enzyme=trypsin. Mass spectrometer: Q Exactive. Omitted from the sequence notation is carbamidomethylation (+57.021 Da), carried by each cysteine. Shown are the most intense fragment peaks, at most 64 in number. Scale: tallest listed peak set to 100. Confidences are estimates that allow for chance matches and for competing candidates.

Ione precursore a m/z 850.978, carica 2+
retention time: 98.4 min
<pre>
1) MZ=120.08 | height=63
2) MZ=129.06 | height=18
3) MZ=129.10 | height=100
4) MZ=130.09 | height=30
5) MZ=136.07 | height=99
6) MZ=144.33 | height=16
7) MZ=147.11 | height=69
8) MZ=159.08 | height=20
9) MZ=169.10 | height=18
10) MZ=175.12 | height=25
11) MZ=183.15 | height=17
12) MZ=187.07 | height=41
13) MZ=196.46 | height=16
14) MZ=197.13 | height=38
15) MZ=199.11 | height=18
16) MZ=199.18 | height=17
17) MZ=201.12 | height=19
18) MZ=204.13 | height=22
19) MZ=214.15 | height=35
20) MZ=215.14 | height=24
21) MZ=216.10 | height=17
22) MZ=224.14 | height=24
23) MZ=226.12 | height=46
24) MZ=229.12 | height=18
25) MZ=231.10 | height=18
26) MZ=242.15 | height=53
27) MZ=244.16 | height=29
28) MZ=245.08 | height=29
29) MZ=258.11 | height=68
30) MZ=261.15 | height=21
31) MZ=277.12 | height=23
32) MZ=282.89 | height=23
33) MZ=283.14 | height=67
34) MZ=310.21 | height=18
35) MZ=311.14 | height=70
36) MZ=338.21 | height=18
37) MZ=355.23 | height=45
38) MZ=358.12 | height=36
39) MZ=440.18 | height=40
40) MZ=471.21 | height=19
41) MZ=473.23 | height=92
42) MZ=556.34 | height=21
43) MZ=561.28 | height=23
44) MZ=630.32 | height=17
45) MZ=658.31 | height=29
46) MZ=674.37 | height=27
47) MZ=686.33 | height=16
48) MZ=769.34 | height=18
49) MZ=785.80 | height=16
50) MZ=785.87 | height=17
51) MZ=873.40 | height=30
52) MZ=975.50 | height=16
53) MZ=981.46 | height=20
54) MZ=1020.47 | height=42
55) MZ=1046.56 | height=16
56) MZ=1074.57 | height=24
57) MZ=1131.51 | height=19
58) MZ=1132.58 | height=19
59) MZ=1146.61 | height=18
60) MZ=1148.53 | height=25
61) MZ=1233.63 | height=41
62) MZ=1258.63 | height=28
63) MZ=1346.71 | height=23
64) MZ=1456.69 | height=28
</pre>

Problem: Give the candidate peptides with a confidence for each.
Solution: QLLLTSNSAVIVEEGK (confidence 99%)

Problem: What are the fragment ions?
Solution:
| m/z | ion |
|---|---|
| 129.10 | y1-H2O+ |
| 130.09 | y1-NH3+ |
| 147.11 | y1+ |
| 204.13 | y2+ |
| 214.15 | a2+ |
| 224.14 | b2-H2O+ |
| 242.15 | b2+ |
| 338.21 | b3-NH3+ |
| 355.23 | b3+ |
| 561.28 | y5+ |
| 674.37 | y6+ |
| 1132.58 | y11+ |
| 1233.63 | y12+ |
| 1346.71 | y13+ |